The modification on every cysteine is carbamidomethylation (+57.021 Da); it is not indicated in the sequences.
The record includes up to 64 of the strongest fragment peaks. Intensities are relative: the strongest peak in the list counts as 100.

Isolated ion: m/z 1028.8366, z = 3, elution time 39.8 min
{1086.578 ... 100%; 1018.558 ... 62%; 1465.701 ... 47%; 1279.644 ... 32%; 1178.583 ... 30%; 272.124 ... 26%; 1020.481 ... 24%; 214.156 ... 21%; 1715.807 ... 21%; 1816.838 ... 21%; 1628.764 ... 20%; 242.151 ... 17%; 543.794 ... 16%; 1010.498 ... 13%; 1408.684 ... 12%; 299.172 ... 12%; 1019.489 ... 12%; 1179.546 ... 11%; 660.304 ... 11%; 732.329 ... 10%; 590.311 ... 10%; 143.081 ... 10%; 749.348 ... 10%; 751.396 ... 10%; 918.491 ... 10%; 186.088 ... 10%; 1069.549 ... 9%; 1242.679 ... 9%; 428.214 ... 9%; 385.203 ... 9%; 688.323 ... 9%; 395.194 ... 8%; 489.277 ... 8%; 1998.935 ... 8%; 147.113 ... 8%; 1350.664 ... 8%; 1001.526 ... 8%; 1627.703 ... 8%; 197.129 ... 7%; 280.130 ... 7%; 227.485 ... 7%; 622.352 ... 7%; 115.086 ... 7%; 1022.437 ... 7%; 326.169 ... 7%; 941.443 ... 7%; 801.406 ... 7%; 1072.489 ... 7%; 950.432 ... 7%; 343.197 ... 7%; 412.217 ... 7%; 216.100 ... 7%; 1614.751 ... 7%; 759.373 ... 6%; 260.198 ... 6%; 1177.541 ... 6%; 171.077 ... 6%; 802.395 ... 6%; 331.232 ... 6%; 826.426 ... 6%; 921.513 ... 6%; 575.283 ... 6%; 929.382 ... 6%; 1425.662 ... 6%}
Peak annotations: 147.113 is y1, 590.311 is y5, 918.491 is y8, 1086.578 is y10, 543.794 is y10^2+, 1242.679 is y12, 1350.664 is y26^2+, 143.081 is b2, 272.124 is b3, 385.203 is b4, 688.323 is b7, 801.406 is b8, 1425.662 is b14, 950.432 is b19^2+, 1998.935 is b20, 343.197 is y6-18^2+, 1069.549 is y10-17, 941.443 is b19-18^2+, 115.086 is a2
Likeliest peptide: AAELSSELLTDHSASDSQGVPANTLTVENK (90%)
Modifications: none | Molecular formula: C128H210N36O52 | Monoisotopic mass: 3083.4895 Da | Backbone bonds with an ion: 12 of 29 | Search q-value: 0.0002 | From protein: Nesprin-2 (SYNE2, F1MF78) | Location: 1341-1370 | Organism: Bos taurus | Observed mass: 3083.488 Da | Stretches of unproven order: S5-E7, L9-A14, S15-Q18, P21-A22, N23-L25, T26-N29

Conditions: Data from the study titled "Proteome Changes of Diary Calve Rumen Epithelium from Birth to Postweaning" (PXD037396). This one is from Bos taurus. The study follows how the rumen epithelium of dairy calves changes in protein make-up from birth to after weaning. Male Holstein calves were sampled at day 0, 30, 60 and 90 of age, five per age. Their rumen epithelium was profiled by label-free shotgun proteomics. Proteins were subjected to digestion with trypsin. Acquisition: HCD on Q Exactive HF.